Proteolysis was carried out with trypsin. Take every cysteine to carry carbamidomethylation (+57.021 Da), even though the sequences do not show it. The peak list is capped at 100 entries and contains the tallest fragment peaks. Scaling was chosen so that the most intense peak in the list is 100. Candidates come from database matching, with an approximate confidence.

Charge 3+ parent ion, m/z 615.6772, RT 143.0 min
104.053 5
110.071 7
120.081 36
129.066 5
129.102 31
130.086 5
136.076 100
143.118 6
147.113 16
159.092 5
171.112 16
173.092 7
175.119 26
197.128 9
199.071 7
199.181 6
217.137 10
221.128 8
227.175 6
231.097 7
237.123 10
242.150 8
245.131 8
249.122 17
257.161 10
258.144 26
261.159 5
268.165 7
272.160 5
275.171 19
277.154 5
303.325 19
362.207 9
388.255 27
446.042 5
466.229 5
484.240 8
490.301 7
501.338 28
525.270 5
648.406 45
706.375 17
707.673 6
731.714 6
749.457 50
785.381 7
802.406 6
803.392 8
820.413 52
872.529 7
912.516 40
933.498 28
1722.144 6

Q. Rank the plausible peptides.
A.
1. KFTLSENIYTFLLQK (prob. 99%)

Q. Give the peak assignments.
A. imm F = 120.081, y1-H2O = 129.102, y1-NH3 = 130.086, imm Y = 136.076, y1 = 147.113, internal-LL-CO = 199.181, internal-FT-CO = 221.128, internal-LL = 227.175, internal-LQ = 242.150, internal-FT = 249.122, y2-H2O = 257.161, y2-NH3 = 258.144, internal-FL = 261.159, y2 = 275.171, internal-IY = 277.154, internal-FTL = 362.207, y3 = 388.255, b4 = 490.301, y4 = 501.338, internal-IYTF = 525.270, y5 = 648.406, b6 = 706.375, y6 = 749.457, b7-H2O = 802.406, b7-NH3 = 803.392, b7 = 820.413, y7 = 912.516, b8 = 933.498

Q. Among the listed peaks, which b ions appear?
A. b4, b6, b7 and b8.

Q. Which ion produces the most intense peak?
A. m/z: 136.076 | Ion: imm Y | Description: the immonium ion of tyrosine

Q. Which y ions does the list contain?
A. y1, y2, y3, y4, y5, y6 and y7.

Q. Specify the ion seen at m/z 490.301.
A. m/z 490.301 is assigned as b4, that is, the first 4 residues (KFTL), charge 1+.